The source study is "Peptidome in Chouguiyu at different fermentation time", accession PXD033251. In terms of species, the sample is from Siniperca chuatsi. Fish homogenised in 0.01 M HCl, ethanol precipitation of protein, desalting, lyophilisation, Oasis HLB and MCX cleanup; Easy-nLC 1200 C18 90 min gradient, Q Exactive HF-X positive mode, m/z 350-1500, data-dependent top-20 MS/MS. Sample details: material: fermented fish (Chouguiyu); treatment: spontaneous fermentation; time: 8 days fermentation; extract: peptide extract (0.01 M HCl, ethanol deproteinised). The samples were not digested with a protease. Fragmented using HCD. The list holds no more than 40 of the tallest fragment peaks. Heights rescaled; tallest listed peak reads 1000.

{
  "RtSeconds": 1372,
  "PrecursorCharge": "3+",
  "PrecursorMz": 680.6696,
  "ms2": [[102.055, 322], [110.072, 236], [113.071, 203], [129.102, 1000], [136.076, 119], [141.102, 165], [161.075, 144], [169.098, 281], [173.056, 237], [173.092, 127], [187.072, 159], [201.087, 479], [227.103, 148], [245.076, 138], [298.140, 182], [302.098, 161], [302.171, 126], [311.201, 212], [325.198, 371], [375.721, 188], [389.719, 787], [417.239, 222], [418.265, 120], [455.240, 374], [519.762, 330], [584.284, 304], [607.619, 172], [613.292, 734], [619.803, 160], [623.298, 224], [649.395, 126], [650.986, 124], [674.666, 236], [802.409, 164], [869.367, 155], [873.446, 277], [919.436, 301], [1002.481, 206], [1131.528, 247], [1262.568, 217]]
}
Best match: RKVQHEMEEAQERADIA (prob. 90%)
Molecular formula: C83H138N28O30S; Calculated monoisotopic mass: 2038.9854 Da; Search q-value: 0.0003; Neutral mass: 2038.987 Da; Residues the ladder does not order: R1-H5, Q11-D15, I16-A17
Fragment matches: 802.409 [y7]; 873.446 [y8]; 1002.481 [y9]; 1131.528 [y10]; 1262.568 [y11]; 649.395 [b5]; 325.198 [b5(2+)]; 389.719 [b6(2+)]; 455.240 [b7(2+)]; 519.762 [b8(2+)]; 584.284 [b9(2+)]; 619.803 [b10(2+)]; 919.436 [b15(2+)]; 674.666 [p-H2O(3+)]; 173.092 [internal-EA-CO]; 187.072 [internal-AD]; 201.087 [internal-EA]; 102.055 [imm. E]; 110.072 [imm. H]